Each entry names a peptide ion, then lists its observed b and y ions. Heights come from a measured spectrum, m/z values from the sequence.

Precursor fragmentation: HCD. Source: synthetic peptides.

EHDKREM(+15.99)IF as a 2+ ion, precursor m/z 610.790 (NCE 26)
166.086 | 4 = y(1); 267.109 | 46 = b(2); 279.170 | 7 = y(2); 382.136 | 25 = b(3); 426.206 | 4 = y(3); 471.709 | 21 = b(7)++;
477.739 | 7 = y(7)++; 510.231 | 7 = b(4); 528.251 | 100 = b(8)++; 546.269 | 79 = y(8)++; 666.332 | 4 = b(5); 711.349 | 14 = y(5);
795.374 | 4 = b(6); 839.444 | 46 = y(6); 954.471 | 68 = y(7)

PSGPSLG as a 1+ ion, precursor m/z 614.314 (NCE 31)
185.092 | 33 = b(2); 189.123 | 11 = y(2); 242.114 | 76 = b(3); 276.155 | 11 = y(3); 339.166 | 9 = b(4); 373.208 | 100 = y(4);
426.198 | 36 = b(5); 430.230 | 76 = y(5); 517.262 | 25 = y(6); 539.282 | 44 = b(6)

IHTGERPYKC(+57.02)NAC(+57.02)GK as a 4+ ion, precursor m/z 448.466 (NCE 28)
147.113 | 2 = y(1); 204.134 | 4 = y(2); 251.150 | 25 = b(2); 347.685 | 2 = b(6)++; 352.198 | 2 = b(3); 355.141 | 4 = y(6)++;
364.165 | 8 = y(3); 414.873 | 1 = b(10)+++; 418.534 | 1 = y(10)+++; 419.189 | 2 = y(7)++; 435.202 | 9 = y(4); 477.743 | 1 = b(8)++;
480.555 | 8 = y(12)+++; 514.238 | 100 = y(13)+++; 541.791 | 1 = b(9)++; 548.917 | 4 = b(14)+++; 549.245 | 15 = y(5); 559.924 | 55 = y(14)+++;
621.806 | 1 = b(10)++; 627.298 | 2 = y(10)++; 691.819 | 2 = y(11)++; 709.276 | 5 = y(6); 720.330 | 10 = y(12)++; 770.853 | 8 = y(13)++

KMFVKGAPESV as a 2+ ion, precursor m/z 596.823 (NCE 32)
118.086 | 27 = y(1); 205.118 | 83 = y(2); 260.143 | 17 = b(2); 407.211 | 10 = b(3); 430.247 | 10 = b(8)++; 431.214 | 100 = y(4);
494.768 | 37 = b(9)++; 502.251 | 7 = y(5); 506.280 | 27 = b(4); 538.284 | 44 = b(10)++; 687.367 | 51 = y(7); 691.396 | 7 = b(6);
762.433 | 61 = b(7); 786.436 | 41 = y(8); 859.486 | 7 = b(8); 933.504 | 98 = y(9); 988.528 | 54 = b(9); 1064.544 | 68 = y(10);
1075.560 | 17 = b(10)

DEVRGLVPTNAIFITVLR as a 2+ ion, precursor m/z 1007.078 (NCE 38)
175.119 | 66 = y(1); 245.077 | 34 = b(2); 288.203 | 9 = y(2); 344.145 | 8 = b(3); 387.271 | 5 = y(3); 488.319 | 7 = y(4);
500.246 | 23 = b(4); 541.285 | 9 = b(10)++; 557.268 | 3 = b(5); 576.804 | 57 = b(11)++; 601.403 | 5 = y(5); 622.872 | 2 = y(11)++;
633.346 | 7 = b(12)++; 670.352 | 9 = b(6); 672.406 | 2 = y(12)++; 706.880 | 4 = b(13)++; 748.472 | 11 = y(6); 763.422 | 2 = b(14)++;
769.420 | 45 = b(7); 835.509 | 6 = y(15)++; 861.556 | 5 = y(7); 885.043 | 100 = y(16)++; 932.593 | 5 = y(8); 949.565 | 65 = y(17)++;
967.521 | 6 = b(9); 1046.636 | 5 = y(9); 1081.564 | 7 = b(10); 1147.683 | 5 = y(10); 1152.601 | 23 = b(11); 1244.736 | 77 = y(11);
1265.685 | 12 = b(12); 1343.805 | 12 = y(12); 1412.753 | 5 = b(13); 1456.889 | 3 = y(13); 1513.910 | 7 = y(14)

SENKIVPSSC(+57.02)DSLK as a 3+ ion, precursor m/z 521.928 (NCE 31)
147.113 | 9 = y(1); 217.082 | 18 = b(2); 260.197 | 3 = y(2); 286.656 | 2 = b(5)++; 311.647 | 1 = y(5)++; 331.125 | 7 = b(3);
336.190 | 2 = b(6)++; 347.229 | 11 = y(3); 355.163 | 3 = y(6)++; 384.716 | 1 = b(7)++; 447.205 | 100 = y(8)++; 459.220 | 37 = b(4);
462.256 | 8 = y(4); 496.740 | 2 = y(9)++; 572.304 | 90 = b(5); 617.329 | 1 = y(11)++; 622.286 | 12 = y(5); 671.372 | 53 = b(6);
674.350 | 3 = y(12)++; 709.319 | 32 = y(6); 796.351 | 48 = y(7); 855.457 | 1 = b(8); 893.403 | 80 = y(8); 992.472 | 4 = y(9);
1105.556 | 2 = y(10)

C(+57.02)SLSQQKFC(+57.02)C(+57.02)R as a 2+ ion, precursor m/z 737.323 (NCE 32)
175.119 | 19 = y(1); 248.070 | 68 = b(2); 335.150 | 16 = y(2); 361.154 | 35 = b(3); 448.186 | 18 = b(4); 495.180 | 46 = y(3);
513.734 | 6 = y(7)++; 557.250 | 42 = y(8)++; 576.245 | 6 = b(5); 613.792 | 39 = y(9)++; 642.249 | 92 = y(4); 657.308 | 34 = y(10)++;
704.303 | 6 = b(6); 770.344 | 72 = y(5); 832.398 | 3 = b(7); 898.402 | 61 = y(6); 979.467 | 5 = b(8); 1026.461 | 45 = y(7);
1113.493 | 100 = y(8); 1226.577 | 28 = y(9)

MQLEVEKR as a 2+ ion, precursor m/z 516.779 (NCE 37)
175.119 | 33 = y(1); 260.106 | 42 = b(2); 303.214 | 37 = y(2); 373.190 | 5 = b(3); 387.229 | 3 = y(6)++; 432.257 | 11 = y(3);
531.325 | 32 = y(4); 660.367 | 44 = y(5); 773.452 | 100 = y(6); 901.510 | 18 = y(7)

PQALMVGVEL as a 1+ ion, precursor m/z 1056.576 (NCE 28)
226.119 | 33 = b(2); 297.156 | 68 = b(3); 410.240 | 81 = b(4); 417.234 | 2 = y(4); 516.303 | 5 = y(5); 541.280 | 100 = b(5);
640.349 | 87 = b(6); 647.343 | 9 = y(6); 697.370 | 50 = b(7); 760.427 | 4 = y(7); 796.439 | 49 = b(8); 925.481 | 34 = b(9)

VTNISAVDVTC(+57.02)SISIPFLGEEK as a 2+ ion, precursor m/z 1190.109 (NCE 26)
315.166 | 12 = b(3); 428.250 | 4 = b(4); 462.219 | 14 = y(4); 575.304 | 7 = y(5); 586.320 | 7 = b(6); 685.388 | 9 = b(7);
800.415 | 6 = b(8); 819.425 | 100 = y(7); 899.483 | 11 = b(9); 932.509 | 8 = y(8); 1019.541 | 20 = y(9); 1132.625 | 5 = y(10);
1219.657 | 13 = y(11); 1379.688 | 11 = y(12); 1480.735 | 22 = y(13); 1579.804 | 7 = y(14); 1694.831 | 20 = y(15); 1793.899 | 7 = y(16);
1864.936 | 4 = y(17); 1951.968 | 6 = y(18)

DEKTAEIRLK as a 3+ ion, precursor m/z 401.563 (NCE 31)
147.113 | 57 = y(1); 208.653 | 1 = y(3)++; 245.077 | 23 = b(2); 260.197 | 13 = y(2); 265.195 | 100 = y(4)++; 329.716 | 9 = y(5)++;
365.235 | 34 = y(6)++; 373.172 | 5 = b(3); 415.758 | 81 = y(7)++; 416.298 | 32 = y(3); 472.246 | 21 = b(8)++; 474.219 | 14 = b(4);
479.806 | 73 = y(8)++; 528.788 | 9 = b(9)++; 529.382 | 66 = y(4); 544.327 | 13 = y(9)++; 545.257 | 8 = b(5); 658.425 | 48 = y(5);
674.299 | 6 = b(6); 729.462 | 39 = y(6); 830.509 | 38 = y(7)

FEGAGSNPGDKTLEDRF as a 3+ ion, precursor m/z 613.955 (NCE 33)
166.086 | 7 = y(1); 277.118 | 63 = b(2); 322.187 | 27 = y(2); 334.140 | 27 = b(3); 437.214 | 22 = y(3); 454.745 | 2 = y(7)++;
512.259 | 3 = y(8)++; 540.770 | 5 = y(9)++; 566.257 | 15 = y(4); 589.296 | 92 = y(10)++; 637.804 | 7 = b(13)++; 646.318 | 17 = y(11)++;
679.341 | 15 = y(5); 689.833 | 8 = y(12)++; 718.344 | 37 = y(13)++; 753.863 | 14 = y(14)++; 780.389 | 29 = y(6); 782.374 | 100 = y(15)++;
837.890 | 10 = b(16)++; 846.895 | 19 = y(16)++; 908.484 | 20 = y(7); 1023.511 | 7 = y(8); 1080.532 | 14 = y(9); 1177.585 | 56 = y(10);
1274.601 | 3 = b(13); 1291.628 | 5 = y(11)